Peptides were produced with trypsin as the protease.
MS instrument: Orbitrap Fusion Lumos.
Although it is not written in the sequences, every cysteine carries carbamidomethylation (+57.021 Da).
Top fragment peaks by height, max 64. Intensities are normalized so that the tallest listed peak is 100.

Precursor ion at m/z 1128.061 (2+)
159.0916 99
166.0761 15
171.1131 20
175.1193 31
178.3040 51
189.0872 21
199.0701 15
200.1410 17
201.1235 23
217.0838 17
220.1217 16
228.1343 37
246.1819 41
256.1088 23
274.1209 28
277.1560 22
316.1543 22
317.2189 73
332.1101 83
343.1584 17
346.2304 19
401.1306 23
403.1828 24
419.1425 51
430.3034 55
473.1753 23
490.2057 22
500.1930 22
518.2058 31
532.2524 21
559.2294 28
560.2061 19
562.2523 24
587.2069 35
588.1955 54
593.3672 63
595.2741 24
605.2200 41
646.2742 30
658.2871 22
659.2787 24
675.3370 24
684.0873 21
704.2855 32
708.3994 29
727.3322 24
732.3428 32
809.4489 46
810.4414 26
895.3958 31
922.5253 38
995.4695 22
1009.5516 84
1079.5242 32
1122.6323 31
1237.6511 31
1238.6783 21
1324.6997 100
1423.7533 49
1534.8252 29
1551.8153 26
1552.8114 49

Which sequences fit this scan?
WSTDDVQVSDISLTDYIAVK 99%

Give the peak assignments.
1324.6997 [y12] | 159.0916 [imm(W)] | 1009.5516 [y9] | 332.1101 [internal TDD] | 317.2189 [y3] | 593.3672 [y5] | 430.3034 [y4] | 419.1425 [internal STDD] | 1423.7533 [y13] | 1552.8114 [y14 13C] | 809.4489 [y7] | 605.2200 [b5] | 246.1819 [y2] | 922.5253 [y8] | 228.1343 [internal VQ] | 587.2069 [b5-H2O] | 704.2855 [b6] | 1237.6511 [y11] | 1122.6323 [y10] | 1534.8252 [y14-NH3] | 708.3994 [y6] | 274.1209 [b2] | 1551.8153 [y14] | 403.1828 [internal SDIS] | 256.1088 [b2-H2O] | 201.1235 [internal IS] | 277.1560 [internal YI] | 189.0872 [internal ST] | 171.1131 [internal AV] | 217.0838 [internal TD] | 343.1584 [internal DVQ] | 200.1410 [internal VQ-CO] | 199.0701 [internal TD-H2O]

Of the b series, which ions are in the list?
b2, b5 and b6.

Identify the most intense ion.
mz=1324.6997; ion=y12; description=the last 12 residues (SDISLTDYIAVK), charge 1+

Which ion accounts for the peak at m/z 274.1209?
At m/z 274.1209: b2, corresponding to the first 2 residues (WS), charge 1+.